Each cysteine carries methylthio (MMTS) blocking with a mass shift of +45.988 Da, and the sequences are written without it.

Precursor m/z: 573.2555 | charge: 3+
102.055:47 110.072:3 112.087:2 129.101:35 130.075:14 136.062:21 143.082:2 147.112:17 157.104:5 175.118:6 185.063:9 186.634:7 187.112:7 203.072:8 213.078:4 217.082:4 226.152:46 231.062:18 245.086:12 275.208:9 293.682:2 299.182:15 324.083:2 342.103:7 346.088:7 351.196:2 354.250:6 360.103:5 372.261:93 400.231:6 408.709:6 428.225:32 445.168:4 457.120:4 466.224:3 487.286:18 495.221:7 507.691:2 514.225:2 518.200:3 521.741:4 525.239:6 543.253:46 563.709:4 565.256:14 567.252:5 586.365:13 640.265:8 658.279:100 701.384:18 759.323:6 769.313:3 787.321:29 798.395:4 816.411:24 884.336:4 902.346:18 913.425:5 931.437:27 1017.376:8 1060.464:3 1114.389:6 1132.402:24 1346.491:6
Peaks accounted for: 147.112 [y1]; 275.208 [y2]; 372.261 [y3]; 186.634 [y3 2+]; 487.286 [y4]; 293.682 [y5 2+]; 701.384 [y6]; 351.196 [y6 2+]; 816.411 [y7]; 408.709 [y7 2+]; 931.437 [y8]; 466.224 [y8 2+]; 299.182 [b3]; 428.225 [b4]; 543.253 [b5]; 658.279 [b6]; 787.321 [b7]; 902.346 [b8]; 1017.376 [b9]; 1132.402 [b10]; 1346.491 [b12]; 129.101 [y1-H2O]; 354.250 [y3-H2O]; 798.395 [y7-H2O]; 913.425 [y8-H2O]; 521.741 [y9-H2O 2+]; 525.239 [b5-H2O]; 640.265 [b6-H2O]; 769.313 [b7-H2O]; 884.336 [b8-H2O]; 1114.389 [b10-H2O]; 400.231 [a4]; 759.323 [a7]; 567.252 [precursor-H2O 3+]; 143.082 [internal AA]; 231.062 [internal DD]; 346.088 [internal DDD]; 360.103 [internal EDD]; 102.055 [immonium E]; 112.087 [immonium R-NH3]
Best match: RAAEDDEDDDVDPKK, probability 99%
Modifications: none; Error: +0.5 ppm; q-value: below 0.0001; Protein: Prothymosin alpha (PTMA, A0A1D5PPP9); Species: Gallus gallus; Precursor neutral mass: 1716.745 Da

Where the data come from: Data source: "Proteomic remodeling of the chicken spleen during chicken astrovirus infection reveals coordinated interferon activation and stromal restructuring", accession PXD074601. The sample was taken from Gallus gallus. Experimental condition: strain: specific-pathogen-free White Leghorn; material: spleen; time: 4 days post-infection. Proteolysis: trypsin. Note that the instrument was Q Exactive.